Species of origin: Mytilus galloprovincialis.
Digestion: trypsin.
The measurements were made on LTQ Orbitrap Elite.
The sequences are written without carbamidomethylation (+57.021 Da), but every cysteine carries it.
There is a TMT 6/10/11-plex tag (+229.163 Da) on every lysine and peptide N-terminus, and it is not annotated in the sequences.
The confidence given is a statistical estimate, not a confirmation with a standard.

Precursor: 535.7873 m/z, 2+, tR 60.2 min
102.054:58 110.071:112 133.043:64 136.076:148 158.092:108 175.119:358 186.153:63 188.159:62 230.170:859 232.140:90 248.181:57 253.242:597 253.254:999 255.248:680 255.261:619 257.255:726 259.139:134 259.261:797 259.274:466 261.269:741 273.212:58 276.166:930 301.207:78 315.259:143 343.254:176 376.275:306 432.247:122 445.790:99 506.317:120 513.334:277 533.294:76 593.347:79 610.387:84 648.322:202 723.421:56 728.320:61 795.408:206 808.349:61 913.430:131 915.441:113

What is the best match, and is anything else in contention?
#1 LYSSDTR	very likely

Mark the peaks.
immonium Y at 136.08, y1-NH3 at 158.09, y1 at 175.12, cleaved tag at 230.17, y2-NH3 at 259.14, y2 at 276.17, a1 at 315.26, b1 at 343.25, b2 at 506.32, b3 at 593.35, y6 at 728.32, b5 at 795.41
Looks chimeric with: AMTDCGEPHK (3+), giving y1 at 376.28, b2 at 432.25, y2 at 513.33, b3 at 533.29, y3 at 610.39, b4 at 648.32, b5 at 808.35